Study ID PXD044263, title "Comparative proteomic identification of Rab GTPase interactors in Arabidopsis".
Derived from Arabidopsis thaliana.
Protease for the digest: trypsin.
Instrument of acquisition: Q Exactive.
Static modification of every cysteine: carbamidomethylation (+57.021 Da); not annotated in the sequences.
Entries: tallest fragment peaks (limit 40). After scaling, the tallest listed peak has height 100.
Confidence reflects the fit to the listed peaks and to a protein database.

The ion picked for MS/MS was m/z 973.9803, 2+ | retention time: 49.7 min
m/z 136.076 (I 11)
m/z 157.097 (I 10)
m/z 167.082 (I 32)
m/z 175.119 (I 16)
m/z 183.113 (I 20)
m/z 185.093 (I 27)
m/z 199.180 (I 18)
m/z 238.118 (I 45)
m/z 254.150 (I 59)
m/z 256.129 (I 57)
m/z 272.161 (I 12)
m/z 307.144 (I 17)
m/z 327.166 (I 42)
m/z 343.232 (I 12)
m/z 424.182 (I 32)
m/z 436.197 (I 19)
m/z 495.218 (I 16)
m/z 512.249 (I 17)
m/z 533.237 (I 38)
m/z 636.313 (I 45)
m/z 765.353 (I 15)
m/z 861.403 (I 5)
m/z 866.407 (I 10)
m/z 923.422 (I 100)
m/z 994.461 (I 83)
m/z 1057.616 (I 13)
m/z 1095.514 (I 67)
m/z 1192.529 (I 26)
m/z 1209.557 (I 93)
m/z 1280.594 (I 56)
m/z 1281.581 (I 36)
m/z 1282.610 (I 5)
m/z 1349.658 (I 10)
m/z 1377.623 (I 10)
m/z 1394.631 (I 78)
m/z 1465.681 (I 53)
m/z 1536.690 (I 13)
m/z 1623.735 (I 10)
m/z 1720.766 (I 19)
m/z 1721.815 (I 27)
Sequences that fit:
1. LLPSAANANTAGTESICTR [0.99]
Theoretical neutral mass: 1945.9527 Da | Mass error: -3.4 ppm | Cleavages seen: 15 of 18 | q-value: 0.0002 | Precursor neutral mass: 1945.946 Da
Ions assigned: [(157.10, "int PS-CO"), (167.08, "int PS-H2O"), (175.12, "y1"), (185.09, "int PS"), (199.18, "a2"), (238.12, "int PSA-H2O"), (256.13, "int PSA"), (327.17, "int PSAA"), (436.20, "y3"), (512.25, "int PSAANA"), (636.31, "y5"), (765.35, "y6"), (866.41, "y7"), (923.42, "y8"), (994.46, "y9"), (1095.51, "y10"), (1192.53, "y11-NH3"), (1209.56, "y11"), (1280.59, "y12"), (1377.62, "y13-NH3"), (1394.63, "y13"), (1465.68, "y14"), (1536.69, "y15"), (1623.74, "y16"), (1720.77, "y17")]